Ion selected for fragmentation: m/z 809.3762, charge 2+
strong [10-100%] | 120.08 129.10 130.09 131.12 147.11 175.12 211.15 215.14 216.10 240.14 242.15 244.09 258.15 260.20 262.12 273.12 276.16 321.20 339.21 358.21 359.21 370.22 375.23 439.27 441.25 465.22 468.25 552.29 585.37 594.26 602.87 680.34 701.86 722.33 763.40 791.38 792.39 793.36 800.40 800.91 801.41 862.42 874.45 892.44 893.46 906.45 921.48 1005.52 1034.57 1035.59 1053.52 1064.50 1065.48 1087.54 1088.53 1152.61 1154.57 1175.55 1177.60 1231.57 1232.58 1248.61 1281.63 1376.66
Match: SDFNTFLAQEGC(+57.02)TK
ID confidence: 99%
Modifications: carbamidomethylation on C12
Mass error: +14.7 ppm
Explained intensity: 25%
Measured neutral mass: 1616.738 Da
Peptide ends: one end was not made by the enzyme
Residues whose order the peaks leave open: S1-N4, A8-Q9, G11-T13
Interpreted peaks:
* 120.08 = imm. F
* 129.10 = y1-H2O
* 130.09 = y1-NH3
* 147.11 = y1
* 465.22 = y4
* 594.26 = y5
* 793.36 = y7
* 906.45 = y8
* 1053.52 = y9
* 1154.57 = y10

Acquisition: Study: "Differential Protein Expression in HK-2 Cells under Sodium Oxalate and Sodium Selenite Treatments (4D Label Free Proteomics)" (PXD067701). The analysed material came from Homo sapiens. The sample: strain: HK-2; material: cells. Protease for the digest: trypsin. Tandem mass spectra were obtained on Q Exactive by means of HCD fragmentation.